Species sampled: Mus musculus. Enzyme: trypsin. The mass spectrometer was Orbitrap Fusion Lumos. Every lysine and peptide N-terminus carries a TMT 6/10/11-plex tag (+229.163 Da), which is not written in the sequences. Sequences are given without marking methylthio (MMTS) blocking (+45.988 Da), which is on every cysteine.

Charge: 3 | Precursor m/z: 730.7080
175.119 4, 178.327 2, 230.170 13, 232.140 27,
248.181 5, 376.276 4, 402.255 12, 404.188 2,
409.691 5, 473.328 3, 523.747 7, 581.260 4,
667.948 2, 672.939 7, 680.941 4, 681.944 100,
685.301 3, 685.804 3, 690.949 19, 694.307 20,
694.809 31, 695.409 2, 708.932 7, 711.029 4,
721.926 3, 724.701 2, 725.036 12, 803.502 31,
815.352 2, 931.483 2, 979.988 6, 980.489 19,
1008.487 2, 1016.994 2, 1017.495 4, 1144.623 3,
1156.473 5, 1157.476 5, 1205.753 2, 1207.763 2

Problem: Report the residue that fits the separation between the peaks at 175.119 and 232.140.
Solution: The gap comes to 57.021. The residue that fits is glycine (G), residue mass 57.021.

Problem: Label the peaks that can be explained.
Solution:
y1 175.12
whole tag 230.17
y2 232.14
b3^2 402.26
y4 404.19
y7^2 409.69
y9^2 523.75
y10^2 581.26
y12-H2O^2 685.30
y12-H2O^2 iso1 685.80
y12^2 694.31
y12^2 iso1 694.81
parent-H2O^3 724.70
parent-NH3^3 725.04
b3 803.50
b13^2 979.99
b6 1144.62

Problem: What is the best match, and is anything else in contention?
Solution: TKDPEDLDREEGN[Deamidated]GR
Match confidence: 99%

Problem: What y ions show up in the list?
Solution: y1, y2, y4, y7, y9, y10 and y12.

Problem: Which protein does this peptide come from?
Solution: Nexilin (Nexn, Q7TPW1), residues 121 to 135.